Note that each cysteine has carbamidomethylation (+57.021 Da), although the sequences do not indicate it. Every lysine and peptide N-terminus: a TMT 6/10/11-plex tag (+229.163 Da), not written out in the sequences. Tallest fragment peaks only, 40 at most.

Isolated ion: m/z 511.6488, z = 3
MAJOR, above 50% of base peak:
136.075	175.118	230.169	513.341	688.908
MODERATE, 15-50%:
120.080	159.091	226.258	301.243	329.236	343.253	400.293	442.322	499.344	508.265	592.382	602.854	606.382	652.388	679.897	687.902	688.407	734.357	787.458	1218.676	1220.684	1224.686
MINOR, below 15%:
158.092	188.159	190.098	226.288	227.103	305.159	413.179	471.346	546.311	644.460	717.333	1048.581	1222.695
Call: VLKPEWFR, probability 99%
Molecular formula: C69[13C]8H119N15[15N]2O15; Calculated monoisotopic mass: 1531.9281 Da; Precursor error: -2.3 ppm; Cleavages seen: 6 of 7; Measured neutral mass: 1531.925 Da
Assigned peaks: [(120.080, "immonium F"), (158.092, "y1-NH3"), (159.091, "immonium W"), (175.118, "y1"), (227.103, "internal PE"), (230.169, "tag ion"), (301.243, "a1"), (305.159, "y2-NH3"), (329.236, "b1"), (400.293, "b3^2"), (413.179, "internal PEW"), (442.322, "b2"), (471.346, "internal LK"), (508.265, "y3"), (513.341, "b5^2"), (546.311, "y6^2"), (602.854, "y7^2"), (606.382, "b6^2"), (717.333, "y5-NH3"), (734.357, "y5")]

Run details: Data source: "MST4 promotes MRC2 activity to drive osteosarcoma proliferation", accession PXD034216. The sample was taken from Homo sapiens. Protein digestion was performed with trypsin. Data were collected with HCD fragmentation on Orbitrap Fusion.